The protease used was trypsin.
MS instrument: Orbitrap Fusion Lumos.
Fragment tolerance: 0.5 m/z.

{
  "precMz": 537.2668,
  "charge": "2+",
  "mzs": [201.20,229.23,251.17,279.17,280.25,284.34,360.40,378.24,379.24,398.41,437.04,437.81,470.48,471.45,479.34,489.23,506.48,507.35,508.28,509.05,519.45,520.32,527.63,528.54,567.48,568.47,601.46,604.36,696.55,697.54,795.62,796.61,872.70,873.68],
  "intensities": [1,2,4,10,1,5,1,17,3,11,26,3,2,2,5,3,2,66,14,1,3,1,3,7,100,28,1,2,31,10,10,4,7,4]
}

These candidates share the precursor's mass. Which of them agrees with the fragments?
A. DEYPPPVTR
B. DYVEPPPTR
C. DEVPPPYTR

Answer: B

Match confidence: near certain, 99%
Fragment assignments:
a2 251.17
b2 279.17
y5++ 284.34
b3 378.24
b3 isotope 379.24
y7++ 398.41
y4 470.48
a4 479.34
b4-H2O 489.23
b4 507.35
b4 isotope 508.28
p-H2O++ 528.54
y5 567.48
y5 isotope 568.47
b5 604.36
y6 696.55
y6 isotope 697.54
y7 795.62
y7 isotope 796.61